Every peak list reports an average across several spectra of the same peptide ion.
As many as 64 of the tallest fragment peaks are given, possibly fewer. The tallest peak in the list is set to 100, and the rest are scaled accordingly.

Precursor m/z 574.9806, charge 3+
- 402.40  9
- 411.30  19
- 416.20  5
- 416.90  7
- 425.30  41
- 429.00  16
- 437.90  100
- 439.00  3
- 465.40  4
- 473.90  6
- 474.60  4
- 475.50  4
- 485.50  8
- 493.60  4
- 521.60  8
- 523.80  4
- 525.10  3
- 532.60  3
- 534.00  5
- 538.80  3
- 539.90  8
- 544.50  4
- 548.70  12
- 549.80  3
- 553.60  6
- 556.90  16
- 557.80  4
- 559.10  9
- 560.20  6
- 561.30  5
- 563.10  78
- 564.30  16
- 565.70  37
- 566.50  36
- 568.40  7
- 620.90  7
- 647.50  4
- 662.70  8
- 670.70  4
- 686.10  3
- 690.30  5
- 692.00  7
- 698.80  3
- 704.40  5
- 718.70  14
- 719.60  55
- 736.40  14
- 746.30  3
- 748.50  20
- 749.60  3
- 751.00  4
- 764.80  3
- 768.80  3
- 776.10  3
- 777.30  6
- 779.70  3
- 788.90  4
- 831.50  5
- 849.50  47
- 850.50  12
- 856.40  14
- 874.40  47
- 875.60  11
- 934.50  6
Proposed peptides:
1. ELHIQDIPSETVTLK, probability 99%
Chemical formula: C76H127N19O26; Explained intensity: 35%
Fragment ions: b7²⁺ = 425.30; y8-H2O²⁺ = 429.00; y8²⁺ = 437.90; b6 = 736.40; b7 = 849.50; b7 isotope = 850.50; y8 = 874.40; y8 isotope = 875.60

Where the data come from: The origin of the sample is Schizosaccharomyces pombe. Tandem mass spectra were obtained by CID. Fragment masses are of low resolution, good to about 0.5 m/z.